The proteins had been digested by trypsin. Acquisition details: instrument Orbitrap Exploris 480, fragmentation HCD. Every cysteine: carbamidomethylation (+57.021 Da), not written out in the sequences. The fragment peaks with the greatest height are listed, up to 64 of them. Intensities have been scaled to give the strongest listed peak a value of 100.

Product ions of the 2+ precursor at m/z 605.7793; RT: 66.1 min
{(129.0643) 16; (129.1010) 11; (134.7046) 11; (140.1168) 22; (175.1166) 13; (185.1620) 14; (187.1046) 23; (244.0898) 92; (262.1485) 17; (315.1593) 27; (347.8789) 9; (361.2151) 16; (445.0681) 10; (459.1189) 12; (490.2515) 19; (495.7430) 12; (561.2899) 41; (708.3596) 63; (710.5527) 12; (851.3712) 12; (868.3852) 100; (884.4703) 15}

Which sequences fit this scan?
AGDVCFAEVSR
Estimated probability: 99%

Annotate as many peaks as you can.
y1: 175.1166
y2: 262.1485
y3: 361.2151
y4: 490.2515
y5: 561.2899
y6: 708.3596
y7: 868.3852
b2: 129.0643
b3: 244.0898
int. VS: 187.1046

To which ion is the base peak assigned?
That peak, m/z 868.3852, is y7: the last 7 residues (CFAEVSR), charge 1+.

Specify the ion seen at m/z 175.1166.
The peak at m/z 175.1166 is the ion y1, which here means the last residue (R), charge 1+.